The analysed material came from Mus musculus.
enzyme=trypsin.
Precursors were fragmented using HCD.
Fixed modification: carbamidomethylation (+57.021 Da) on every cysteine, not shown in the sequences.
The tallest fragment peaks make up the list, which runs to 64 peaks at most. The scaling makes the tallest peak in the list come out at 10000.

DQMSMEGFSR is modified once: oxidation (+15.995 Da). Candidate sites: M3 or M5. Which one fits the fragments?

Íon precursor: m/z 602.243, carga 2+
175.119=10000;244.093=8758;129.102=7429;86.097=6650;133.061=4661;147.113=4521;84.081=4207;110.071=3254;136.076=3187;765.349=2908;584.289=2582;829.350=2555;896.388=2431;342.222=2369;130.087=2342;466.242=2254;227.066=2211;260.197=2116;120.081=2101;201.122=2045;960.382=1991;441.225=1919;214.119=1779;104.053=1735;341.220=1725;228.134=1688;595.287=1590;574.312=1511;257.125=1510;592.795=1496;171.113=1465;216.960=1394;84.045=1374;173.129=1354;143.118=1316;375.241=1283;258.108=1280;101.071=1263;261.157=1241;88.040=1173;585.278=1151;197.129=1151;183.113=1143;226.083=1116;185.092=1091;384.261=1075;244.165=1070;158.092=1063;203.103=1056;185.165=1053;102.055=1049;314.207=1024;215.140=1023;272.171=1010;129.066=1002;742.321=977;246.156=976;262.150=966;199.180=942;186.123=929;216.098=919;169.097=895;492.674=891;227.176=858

Modification site M5, peptide DQMSM[Oxidation]EGFSR. Take y6 at 742.321 and y7 at 829.350: this evidence fits M5 and not M3.

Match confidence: 0.99
Assignments:
imm(E-H2O)	84.045
a1	88.040
imm(Q)	101.071
imm(E)	102.055
imm(M)	104.053
imm(F)	120.081
y1-NH3	158.092
y1	175.119
a2	216.098
b2-H2O	226.083
b2-NH3	227.066
b2	244.093
y2	262.150
y4	466.242
y5	595.287
y6	742.321
y7-CH4SO	765.349
y7	829.350
y8-CH4SO	896.388
y8	960.382